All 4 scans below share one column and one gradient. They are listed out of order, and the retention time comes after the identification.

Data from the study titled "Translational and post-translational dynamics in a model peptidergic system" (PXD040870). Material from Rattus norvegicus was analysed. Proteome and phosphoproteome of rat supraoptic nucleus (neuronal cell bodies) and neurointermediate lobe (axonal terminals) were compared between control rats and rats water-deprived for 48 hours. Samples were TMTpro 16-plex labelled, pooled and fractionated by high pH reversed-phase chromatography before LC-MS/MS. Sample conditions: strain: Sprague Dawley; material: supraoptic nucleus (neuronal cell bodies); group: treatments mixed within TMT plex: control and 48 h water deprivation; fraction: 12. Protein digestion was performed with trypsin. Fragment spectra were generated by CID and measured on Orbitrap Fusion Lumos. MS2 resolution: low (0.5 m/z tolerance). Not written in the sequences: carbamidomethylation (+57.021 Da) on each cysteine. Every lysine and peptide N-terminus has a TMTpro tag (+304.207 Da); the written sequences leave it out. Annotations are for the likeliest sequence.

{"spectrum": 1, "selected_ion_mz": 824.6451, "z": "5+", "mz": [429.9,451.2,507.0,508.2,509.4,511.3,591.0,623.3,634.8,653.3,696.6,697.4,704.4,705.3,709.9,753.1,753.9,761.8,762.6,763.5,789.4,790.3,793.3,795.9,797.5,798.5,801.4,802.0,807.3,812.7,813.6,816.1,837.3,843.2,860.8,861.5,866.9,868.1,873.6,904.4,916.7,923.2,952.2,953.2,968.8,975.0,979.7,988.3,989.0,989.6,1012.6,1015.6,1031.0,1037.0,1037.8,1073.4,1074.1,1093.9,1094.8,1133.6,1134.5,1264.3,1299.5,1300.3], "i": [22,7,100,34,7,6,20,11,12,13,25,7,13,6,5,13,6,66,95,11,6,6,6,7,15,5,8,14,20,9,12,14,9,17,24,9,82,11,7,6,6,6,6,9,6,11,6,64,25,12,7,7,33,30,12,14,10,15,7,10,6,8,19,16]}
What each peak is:
- 451.2: y1
- 704.4: y4
- 429.9: y6++
- 1012.6: y8
- 507.0: y8++
- 591.0: y10++
- 797.5: y15++
- 1073.4: y21++
- 696.6: b12++
- 801.4: b14++
- 873.6: b16++
- 1037.0: b20++
- 1093.9: b21++
- 1299.5: b26++
- 988.3: b19++ or b9
- 705.3: y4 13C
Call: AAAAVASAASCRPLGSGTAPNPTAAAPASSPAPGPGPVGK - 99%
tR = 88.4 min

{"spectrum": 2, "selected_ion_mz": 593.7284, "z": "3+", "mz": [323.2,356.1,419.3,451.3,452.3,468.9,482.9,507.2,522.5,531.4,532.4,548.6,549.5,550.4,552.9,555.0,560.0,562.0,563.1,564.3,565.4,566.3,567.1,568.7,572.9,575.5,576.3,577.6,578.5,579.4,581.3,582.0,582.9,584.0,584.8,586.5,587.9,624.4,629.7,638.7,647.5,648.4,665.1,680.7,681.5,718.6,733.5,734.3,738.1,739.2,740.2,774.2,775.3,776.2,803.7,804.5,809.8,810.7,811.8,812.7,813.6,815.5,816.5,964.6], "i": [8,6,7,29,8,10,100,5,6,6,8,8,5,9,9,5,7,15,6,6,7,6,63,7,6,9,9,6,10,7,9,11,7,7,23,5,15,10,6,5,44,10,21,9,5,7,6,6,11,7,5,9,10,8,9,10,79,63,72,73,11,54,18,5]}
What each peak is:
- 451.3: y1
- 550.4: y2
- 647.5: y3
- 718.6: y4
- 815.5: y5
- 624.4: y6++
- 419.3: b1
- 532.4: b2
- 964.6: b3
- 482.9: b3++
- 531.4: b4++
- 567.1: b5++
- 665.1: b7++
- 587.9: prec-H2O+++
- 452.3: y1 13C
- 648.4: y3 13C
- 816.5: y5 13C
Call: NLKPAPVK - 99%
tR = 63.6 min

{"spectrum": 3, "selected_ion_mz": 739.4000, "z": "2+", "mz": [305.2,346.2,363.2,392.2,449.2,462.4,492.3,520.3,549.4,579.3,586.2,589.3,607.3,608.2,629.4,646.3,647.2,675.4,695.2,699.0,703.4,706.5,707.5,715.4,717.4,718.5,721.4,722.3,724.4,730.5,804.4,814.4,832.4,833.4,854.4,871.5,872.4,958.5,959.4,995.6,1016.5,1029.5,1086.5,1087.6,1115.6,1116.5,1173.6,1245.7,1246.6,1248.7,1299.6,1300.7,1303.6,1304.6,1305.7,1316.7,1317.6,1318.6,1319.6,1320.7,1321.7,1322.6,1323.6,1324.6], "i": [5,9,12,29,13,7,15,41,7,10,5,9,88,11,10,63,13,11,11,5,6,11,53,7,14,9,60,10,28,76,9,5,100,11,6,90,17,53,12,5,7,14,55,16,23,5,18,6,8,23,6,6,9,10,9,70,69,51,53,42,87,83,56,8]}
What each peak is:
- 363.2: y3
- 462.4: y4
- 549.4: y5
- 646.3: y6
- 871.5: y8
- 958.5: y9
- 1029.5: y10
- 1086.5: y11
- 392.2: b1
- 449.2: b2
- 520.3: b3
- 607.3: b4
- 832.4: b6
- 1016.5: b8
- 1115.6: b9
- 1303.6: b11
- 346.2: y3-NH3
- 629.4: y6-NH3
- 854.4: y8-NH3
- 589.3: b4-H2O
- 814.4: b6-H2O
- 492.3: a3
- 579.3: a4
- 804.4: a6
- 730.5: prec-H2O++
- 608.2: b4 13C
- 647.2: y6 13C
- 833.4: b6 13C
- 872.4: y8 13C
- 959.4: y9 13C
- 1087.6: y11 13C
- 1116.5: b9 13C
Call: SGASPQPSVSTR - 99%
tR = 32.0 min

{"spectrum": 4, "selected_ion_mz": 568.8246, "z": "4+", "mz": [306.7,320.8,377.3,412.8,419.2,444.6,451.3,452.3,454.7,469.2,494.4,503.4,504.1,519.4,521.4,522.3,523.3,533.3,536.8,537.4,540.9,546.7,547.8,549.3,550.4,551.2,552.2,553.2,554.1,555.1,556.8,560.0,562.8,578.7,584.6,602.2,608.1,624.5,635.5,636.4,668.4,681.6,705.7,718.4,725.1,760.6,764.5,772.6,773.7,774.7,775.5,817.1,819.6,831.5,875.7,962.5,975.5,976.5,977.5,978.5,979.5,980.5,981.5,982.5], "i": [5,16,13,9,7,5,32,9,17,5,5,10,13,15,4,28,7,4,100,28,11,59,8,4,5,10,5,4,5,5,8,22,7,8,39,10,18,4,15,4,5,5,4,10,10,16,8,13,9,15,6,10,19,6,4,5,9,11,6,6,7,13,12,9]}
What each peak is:
- 451.3: y1
- 522.3: y2
- 635.5: y3
- 764.5: y4
- 725.1: y10++
- 760.6: y11++
- 817.1: y12++
- 503.4: b2
- 320.8: b3++
- 377.3: b4++
- 412.8: b5++
- 624.5: b9++
- 681.6: b10++
- 454.7: b10+++
- 819.6: b12++
- 584.6: b13+++
- 608.1: b14+++
- 546.7: b12+++ or b8-H2O++
- 452.3: y1 13C
- 523.3: y2 13C
- 636.4: y3 13C
Call: TPHLAGTQHNFELAK - 99%
tR = 70.6 min